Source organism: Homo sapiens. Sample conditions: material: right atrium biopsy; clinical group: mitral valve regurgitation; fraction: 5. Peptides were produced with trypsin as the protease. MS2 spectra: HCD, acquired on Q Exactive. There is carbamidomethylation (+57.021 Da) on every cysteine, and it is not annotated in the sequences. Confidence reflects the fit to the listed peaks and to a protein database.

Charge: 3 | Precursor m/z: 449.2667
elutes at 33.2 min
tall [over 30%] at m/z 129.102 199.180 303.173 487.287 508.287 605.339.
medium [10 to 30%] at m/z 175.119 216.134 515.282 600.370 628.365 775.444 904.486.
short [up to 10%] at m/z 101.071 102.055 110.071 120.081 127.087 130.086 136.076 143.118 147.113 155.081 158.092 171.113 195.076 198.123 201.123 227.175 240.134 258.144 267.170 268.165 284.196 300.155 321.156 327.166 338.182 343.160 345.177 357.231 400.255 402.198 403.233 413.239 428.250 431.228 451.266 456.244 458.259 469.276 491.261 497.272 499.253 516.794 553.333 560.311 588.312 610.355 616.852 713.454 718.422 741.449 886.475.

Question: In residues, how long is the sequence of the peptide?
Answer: It contains 12 residues.

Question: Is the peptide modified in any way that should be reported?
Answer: None to report.

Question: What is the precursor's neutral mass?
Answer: 1344.778 Da, found by subtracting 1.00728 from the m/z and multiplying the difference by 3.

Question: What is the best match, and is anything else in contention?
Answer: IISKEGIPGLYR
Probability: 0.99

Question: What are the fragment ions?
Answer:
- 102.055: imm E
- 127.087: PG-CO internal
- 136.076: imm Y
- 143.118: GI-CO internal
- 155.081: PG internal
- 158.092: y1-NH3
- 171.113: GI internal
- 175.119: y1
- 198.123: SK-H2O internal
- 199.180: a2
- 201.123: IS internal
- 216.134: SK internal
- 227.175: b2
- 240.134: KE-H2O internal
- 258.144: KE internal
- 268.165: GIP internal
- 300.155: EGI internal
- 303.173: y5++
- 321.156: y2-NH3
- 327.166: SKE-H2O internal
- 338.182: y2
- 345.177: SKE internal
- 402.198: SKEG internal
- 428.250: KEGI internal
- 431.228: PGLY internal
- 451.266: y3
- 458.259: ISKE internal
- 491.261: y4-NH3
- 508.287: y4
- 516.794: y9++
- 553.333: b5-H2O
- 560.311: y10++
- 588.312: y5-NH3
- 600.370: a6
- 605.339: y5
- 610.355: b6-H2O
- 616.852: y11++
- 628.365: b6
- 713.454: a7
- 718.422: y6
- 741.449: b7
- 775.444: y7
- 886.475: y8-H2O
- 904.486: y8

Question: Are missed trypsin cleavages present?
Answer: The number of missed sites is 1: after K4.

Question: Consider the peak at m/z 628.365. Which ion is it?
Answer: The peak at m/z 628.365 belongs to b6, i.e. the first 6 residues (IISKEG), charge 1+.